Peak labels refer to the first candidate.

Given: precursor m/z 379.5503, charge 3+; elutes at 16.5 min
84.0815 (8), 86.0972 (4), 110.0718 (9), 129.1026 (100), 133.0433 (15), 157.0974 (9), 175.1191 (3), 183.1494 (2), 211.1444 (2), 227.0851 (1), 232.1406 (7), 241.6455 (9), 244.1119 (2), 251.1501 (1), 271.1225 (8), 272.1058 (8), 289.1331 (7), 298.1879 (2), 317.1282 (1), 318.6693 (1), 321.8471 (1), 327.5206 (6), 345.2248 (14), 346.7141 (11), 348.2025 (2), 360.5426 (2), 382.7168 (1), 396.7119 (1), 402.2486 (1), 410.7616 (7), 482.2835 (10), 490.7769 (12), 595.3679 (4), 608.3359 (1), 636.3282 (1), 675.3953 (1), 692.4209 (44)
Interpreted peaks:
ion	m/z
imm(K-NH3)	84.0815
imm(L/I)	86.0972
imm(H)	110.0718
a2	129.1026
imm(C(cam))	133.0433
b2	157.0974
y1	175.1191
internal PL-CO	183.1494
internal PL	211.1444
y2	232.1406
y4(2+)	241.6455
internal LH	251.1501
a3	289.1331
y5(2+)	298.1879
b3	317.1282
y8(3+)	327.5206
y3	345.2248
y6(2+)	346.7141
internal PLH	348.2025
y9(3+)	360.5426
b7(2+)	396.7119
y7-NH3(2+)	402.2486
y7(2+)	410.7616
y4	482.2835
y8(2+)	490.7769
y5	595.3679
y6-NH3	675.3953
y6	692.4209
Top hit: GVC[Carbamidomethyl]KPLHIGR
Reliability: 0.99
Modifications: carbamidomethylation on C3; Chemical formula: C49H85N17O12S; Precursor mass error: +0.6 ppm; Explained intensity: 92%; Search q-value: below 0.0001; Protein: 1,4-dihydroxy-2-naphthoyl-CoA hydrolase (menI, A0A6L9JEM7); Species: Photorhabdus laumondii

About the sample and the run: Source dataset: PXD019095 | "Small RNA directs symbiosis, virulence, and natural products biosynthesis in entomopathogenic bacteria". Sample origin: Photorhabdus laumondii. Proteolysis was carried out with trypsin. Instrument of acquisition: Q Exactive.